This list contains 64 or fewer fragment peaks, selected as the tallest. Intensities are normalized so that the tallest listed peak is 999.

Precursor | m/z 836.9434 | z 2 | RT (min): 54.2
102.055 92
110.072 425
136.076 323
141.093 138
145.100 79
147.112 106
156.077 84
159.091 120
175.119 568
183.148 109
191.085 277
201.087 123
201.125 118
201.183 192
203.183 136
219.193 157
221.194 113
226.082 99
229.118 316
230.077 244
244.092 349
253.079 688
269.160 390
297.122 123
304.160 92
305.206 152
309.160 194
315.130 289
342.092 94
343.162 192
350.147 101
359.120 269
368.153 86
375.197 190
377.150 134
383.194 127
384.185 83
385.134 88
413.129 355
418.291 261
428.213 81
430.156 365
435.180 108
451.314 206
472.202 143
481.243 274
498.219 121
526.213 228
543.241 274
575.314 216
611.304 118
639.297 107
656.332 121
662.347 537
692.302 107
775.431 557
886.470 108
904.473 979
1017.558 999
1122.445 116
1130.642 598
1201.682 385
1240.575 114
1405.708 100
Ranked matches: {"IDNEALLELSSLAER": "99%"}
PTMs: none
Formula: C71H121N19O27
Calculated mass: 1671.8679 Da
Mass error: +2.6 ppm
Matched intensity: 57%
Backbone bonds with an ion: 12 of 14
Annotation:
imm(E) 102.055
y1 175.119
int EA 201.087
a2 201.125
int NE-H2O 226.082
b2 229.118
int DN 230.077
int NE 244.092
int NEA-H2O 297.122
y2 304.160
int NEA 315.130
b3 343.162
int DNE 359.120
y3 375.197
int NEAL 428.213
int DNEA 430.156
b4 472.202
b5-NH3 526.213
b5 543.241
y5 575.314
b6-NH3 639.297
y6 662.347
y7 775.431
y8-H2O 886.470
y8 904.473
y9 1017.558
y10 1130.642
y11 1201.682

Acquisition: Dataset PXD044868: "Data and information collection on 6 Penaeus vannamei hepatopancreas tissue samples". Taxon: Penaeus vannamei. Sample details: material: hepatopancreas; treatment: white spot syndrome virus infection; time: 12 h post infection. The protease used was trypsin. Instrument = Q Exactive HF.